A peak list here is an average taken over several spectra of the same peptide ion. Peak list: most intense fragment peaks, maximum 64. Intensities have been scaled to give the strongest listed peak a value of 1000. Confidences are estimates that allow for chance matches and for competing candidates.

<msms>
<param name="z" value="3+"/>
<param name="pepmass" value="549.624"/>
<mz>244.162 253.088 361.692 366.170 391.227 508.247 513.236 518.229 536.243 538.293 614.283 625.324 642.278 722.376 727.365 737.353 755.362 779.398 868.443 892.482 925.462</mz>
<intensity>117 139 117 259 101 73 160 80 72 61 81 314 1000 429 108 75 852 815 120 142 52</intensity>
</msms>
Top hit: DHIFELLGPSFFPK
Match confidence: 99%
Modifications: none
Explained intensity: 96%
Cleavages seen: 11 of 13
Residues whose order the peaks leave open: D1-H2, P13-K14
Peak annotations: 244.162 -> y2; 391.227 -> y3; 538.293 -> y4; 625.324 -> y5; 722.376 -> y6; 361.692 -> y6^2+; 779.398 -> y7; 892.482 -> y8; 253.088 -> b2; 366.170 -> b3; 513.236 -> b4; 642.278 -> b5; 755.362 -> b6; 868.443 -> b7; 925.462 -> b8; 737.353 -> b6-H2O; 614.283 -> a5; 727.365 -> a6

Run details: The biological source of the sample is Zea mays. Note that fragmentation was by CID.